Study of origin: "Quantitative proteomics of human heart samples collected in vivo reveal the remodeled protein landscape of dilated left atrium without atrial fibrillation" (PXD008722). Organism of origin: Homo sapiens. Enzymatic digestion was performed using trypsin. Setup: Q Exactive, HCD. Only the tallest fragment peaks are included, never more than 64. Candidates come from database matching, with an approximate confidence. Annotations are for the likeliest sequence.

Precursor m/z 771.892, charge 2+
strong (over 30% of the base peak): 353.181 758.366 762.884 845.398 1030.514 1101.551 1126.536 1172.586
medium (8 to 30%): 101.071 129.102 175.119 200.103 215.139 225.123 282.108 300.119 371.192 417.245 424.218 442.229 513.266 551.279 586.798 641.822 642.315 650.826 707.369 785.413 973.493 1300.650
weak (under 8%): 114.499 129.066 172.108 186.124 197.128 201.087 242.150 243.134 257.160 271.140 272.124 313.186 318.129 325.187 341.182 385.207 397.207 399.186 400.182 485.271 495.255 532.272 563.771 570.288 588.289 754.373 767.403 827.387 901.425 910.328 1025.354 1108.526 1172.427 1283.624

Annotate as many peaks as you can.
175.12: y_1 +R; 417.25: y_3 +LE; 532.27: y_4 +D; 758.37: y_6 +PE; 845.40: y_7 +S; 973.49: y_8 +K; 1030.51: y_9 +G; 1101.55: y_10 +A; 551.28: y_10^2; 1172.59: y_11 +A; 586.80: y_11^2; 1300.65: y_12 +Q; 650.83: y_12^2; 707.37: y_13^2 +L; 243.13: b_2 +EL; 371.19: b_3 +Q; 442.23: b_4 +A; 513.27: b_5 +A; 570.29: b_6 +G; 785.41: b_8 +KS; 1126.54: b_11 +PED; 563.77: b_11^2; 827.39: y_7-H2O; 1283.62: y_12-NH3; 641.82: y_12-H2O^2; 642.32: y_12-NH3^2; 225.12: b_2-H2O; 353.18: b_3-H2O; 424.22: b_4-H2O; 495.26: b_5-H2O; 341.18: b_7-NH3^2; 767.40: b_8-H2O; 1108.53: b_11-H2O; 215.14: a_2; 485.27: a_5; 762.88: precursor-H2O^2; 129.07: int(AG); 172.11: int(QA-CO); 186.12: int(GK); 200.10: int(QA); 242.15: int(LQ); 257.16: int(AGK); 271.14: int(QAA); 313.19: int(LQA); 101.07: imm Q

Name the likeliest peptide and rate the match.
ELQAAGKSPEDLER
Certainty: 0.99

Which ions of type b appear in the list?
b2, b3, b4, b5, b6, b8 and b11.

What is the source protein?
Glucose-6-phosphate isomerase (GPI, P06744), residues 448 to 461.

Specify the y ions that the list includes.
y1, y3, y4, y6, y7, y8, y9, y10, y11, y12 and y13.

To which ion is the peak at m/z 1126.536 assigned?
At m/z 1126.536 the ion is b_11, which denotes the first 11 residues (ELQAAGKSPED), charge 1+.